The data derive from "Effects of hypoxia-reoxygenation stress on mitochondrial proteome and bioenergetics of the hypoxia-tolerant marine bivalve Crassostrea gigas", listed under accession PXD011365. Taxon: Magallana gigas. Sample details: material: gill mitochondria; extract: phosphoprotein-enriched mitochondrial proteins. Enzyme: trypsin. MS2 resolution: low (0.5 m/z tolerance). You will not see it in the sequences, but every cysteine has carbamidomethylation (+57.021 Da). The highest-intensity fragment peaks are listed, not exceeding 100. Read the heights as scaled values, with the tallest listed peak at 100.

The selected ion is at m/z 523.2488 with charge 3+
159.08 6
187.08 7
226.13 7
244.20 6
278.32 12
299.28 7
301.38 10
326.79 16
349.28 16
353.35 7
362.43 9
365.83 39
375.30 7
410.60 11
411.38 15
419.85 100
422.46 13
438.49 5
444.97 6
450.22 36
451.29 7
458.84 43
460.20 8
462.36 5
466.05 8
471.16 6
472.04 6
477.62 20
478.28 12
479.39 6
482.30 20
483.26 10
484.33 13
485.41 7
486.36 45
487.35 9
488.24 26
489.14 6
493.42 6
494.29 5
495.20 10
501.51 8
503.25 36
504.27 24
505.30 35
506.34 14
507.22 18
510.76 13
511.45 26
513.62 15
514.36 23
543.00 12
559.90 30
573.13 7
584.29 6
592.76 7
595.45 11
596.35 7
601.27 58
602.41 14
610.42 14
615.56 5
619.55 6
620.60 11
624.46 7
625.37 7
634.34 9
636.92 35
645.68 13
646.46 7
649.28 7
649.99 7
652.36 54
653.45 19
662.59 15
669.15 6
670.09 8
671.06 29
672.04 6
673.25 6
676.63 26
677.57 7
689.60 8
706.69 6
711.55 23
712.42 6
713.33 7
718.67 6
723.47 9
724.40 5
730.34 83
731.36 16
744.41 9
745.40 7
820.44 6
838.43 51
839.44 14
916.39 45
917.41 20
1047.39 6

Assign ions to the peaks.
y3	349.28
y4	450.22
y6	652.36
y6^2	326.79
y7	838.43
y7^2	419.85
y8^2	484.33
y11^2	662.59
b4	488.24
b5	601.27
b6	730.34
b6^2	365.83
b7	916.39
b7^2	458.84
b8	1047.39
b9^2	559.90
b10^2	610.42
b12^2	711.55
y5-H2O	503.25
y6-H2O	634.34
b4-NH3	471.16
b5-NH3	584.29
b6-NH3	713.33
b11-H2O^2	636.92
a4	460.20
immonium W	159.08
y4 isotope	451.29
b4 isotope	489.14
b5 isotope	602.41
y6 isotope	653.45
b6 isotope	731.36
y7 isotope	839.44
b7 isotope	917.41

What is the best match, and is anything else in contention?
MLDQLEWMATAMK [confident, 99%]